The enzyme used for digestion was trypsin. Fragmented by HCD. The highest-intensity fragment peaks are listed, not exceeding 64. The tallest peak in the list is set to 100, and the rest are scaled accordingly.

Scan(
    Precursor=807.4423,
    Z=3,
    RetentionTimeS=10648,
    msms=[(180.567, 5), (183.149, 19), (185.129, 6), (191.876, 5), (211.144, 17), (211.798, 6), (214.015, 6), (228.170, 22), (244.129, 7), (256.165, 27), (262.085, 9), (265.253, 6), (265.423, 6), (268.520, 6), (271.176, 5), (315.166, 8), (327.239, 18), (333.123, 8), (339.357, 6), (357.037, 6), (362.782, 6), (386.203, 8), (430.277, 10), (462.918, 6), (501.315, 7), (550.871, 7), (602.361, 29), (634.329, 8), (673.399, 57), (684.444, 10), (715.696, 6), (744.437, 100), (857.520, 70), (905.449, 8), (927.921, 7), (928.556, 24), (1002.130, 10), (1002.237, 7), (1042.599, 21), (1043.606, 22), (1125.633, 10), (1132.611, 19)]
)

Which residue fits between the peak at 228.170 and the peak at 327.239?
The interval measures 99.069 and matches valine (V), residue mass 99.068.

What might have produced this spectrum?
#1 VKVPLFGNYNVM[Oxidation]NALAATAAAIR (99%)

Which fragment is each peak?
185.129 = internal AL, 211.144 = b2-NH3, 228.170 = b2, 244.129 = internal AAT, 256.165 = internal ALA, 262.085 = internal M[Oxidation]N, 271.176 = y2-NH3, 315.166 = internal AATA, 327.239 = b3, 333.123 = internal M[Oxidation]NA, 430.277 = y4, 501.315 = y5, 602.361 = y6, 673.399 = y7, 684.444 = b6, 744.437 = y8, 857.520 = y9, 928.556 = y10, 1042.599 = y11, 1043.606 = y11+i, 1125.633 = y12-CH4SO, 1132.611 = b10